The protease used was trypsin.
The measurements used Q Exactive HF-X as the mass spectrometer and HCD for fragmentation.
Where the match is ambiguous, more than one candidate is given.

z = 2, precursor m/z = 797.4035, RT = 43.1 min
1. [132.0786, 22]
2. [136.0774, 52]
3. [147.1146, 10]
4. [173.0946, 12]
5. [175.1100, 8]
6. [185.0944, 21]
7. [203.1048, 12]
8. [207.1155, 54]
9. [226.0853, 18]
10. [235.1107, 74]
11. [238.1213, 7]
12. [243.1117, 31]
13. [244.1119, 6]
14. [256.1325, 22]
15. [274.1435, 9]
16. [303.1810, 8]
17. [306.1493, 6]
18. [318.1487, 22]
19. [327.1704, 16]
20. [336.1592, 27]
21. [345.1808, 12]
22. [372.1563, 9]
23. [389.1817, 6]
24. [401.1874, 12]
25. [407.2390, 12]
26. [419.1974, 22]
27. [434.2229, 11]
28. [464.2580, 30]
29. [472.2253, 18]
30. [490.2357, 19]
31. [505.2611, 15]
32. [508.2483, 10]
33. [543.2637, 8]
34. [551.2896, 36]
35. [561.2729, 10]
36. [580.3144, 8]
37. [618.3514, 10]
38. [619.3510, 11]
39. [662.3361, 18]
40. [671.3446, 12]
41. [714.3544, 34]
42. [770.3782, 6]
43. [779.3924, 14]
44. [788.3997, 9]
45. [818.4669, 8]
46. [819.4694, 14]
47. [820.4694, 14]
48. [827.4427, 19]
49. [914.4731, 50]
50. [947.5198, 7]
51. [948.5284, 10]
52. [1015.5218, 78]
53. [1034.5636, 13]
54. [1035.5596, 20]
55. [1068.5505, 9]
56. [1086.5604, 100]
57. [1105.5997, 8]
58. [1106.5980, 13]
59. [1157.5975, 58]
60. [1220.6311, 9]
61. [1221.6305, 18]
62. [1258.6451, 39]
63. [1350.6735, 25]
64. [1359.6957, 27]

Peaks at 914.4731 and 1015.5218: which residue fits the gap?
A residue mass of 101.0477, that of threonine (T), matches the observed gap of 101.0487.

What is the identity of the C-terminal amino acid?
K (lysine).

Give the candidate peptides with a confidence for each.
YATTAATSLYSGPYK
Assignment confidence: high, 99%
Not ruled out: none in contention

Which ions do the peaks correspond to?
y1 = 147.1146, y4 = 464.2580, y5 = 551.2896, y6 = 714.3544, y7 = 827.4427, y8 = 914.4731, y9 = 1015.5218, y10 = 1086.5604, y11 = 1157.5975, y12 = 1258.6451, y13 = 1359.6957, b2 = 235.1107, b3 = 336.1592, b5 = 508.2483, y10-H2O = 1068.5505, y13-H2O++ = 671.3446, b3-H2O = 318.1487, b4-H2O = 419.1974, b5-H2O = 490.2357, b6-H2O = 561.2729, a2 = 207.1155, prec-H2O++ = 788.3997, internal AT = 173.0946, internal TT-CO = 175.1100, internal TT-H2O = 185.0944, internal TT = 203.1048, internal ATT-H2O = 256.1325, internal ATT = 274.1435, internal ATTA = 345.1808, immonium Y = 136.0774
Probable co-eluting peptide: NQEDASQSILAMQR, 2+, precursor 795.89. Ions: b2 = 243.1117, y2 = 303.1810, b3 = 372.1563, y3 = 434.2229, y4 = 505.2611, y5 = 618.3514, y7 = 818.4669